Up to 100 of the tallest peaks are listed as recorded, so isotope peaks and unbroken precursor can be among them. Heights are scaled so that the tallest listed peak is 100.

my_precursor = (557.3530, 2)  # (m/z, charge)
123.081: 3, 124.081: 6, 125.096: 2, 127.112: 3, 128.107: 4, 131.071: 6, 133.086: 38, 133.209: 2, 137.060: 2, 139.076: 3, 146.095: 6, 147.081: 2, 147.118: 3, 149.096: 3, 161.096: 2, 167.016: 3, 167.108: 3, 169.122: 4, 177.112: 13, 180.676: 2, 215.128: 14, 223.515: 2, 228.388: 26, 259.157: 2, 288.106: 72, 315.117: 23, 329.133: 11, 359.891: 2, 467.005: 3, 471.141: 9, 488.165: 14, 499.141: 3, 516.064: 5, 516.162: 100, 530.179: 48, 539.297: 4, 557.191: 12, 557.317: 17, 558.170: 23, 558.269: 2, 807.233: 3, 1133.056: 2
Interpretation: no peptide assigned
Neutral mass: 1112.691 Da

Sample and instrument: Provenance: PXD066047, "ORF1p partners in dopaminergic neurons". The study's record names Homo sapiens and Mus musculus. The sample: material: differentiated dopaminergic neurons. The digest was prepared with trypsin. Measured on Orbitrap Exploris 480 (HCD).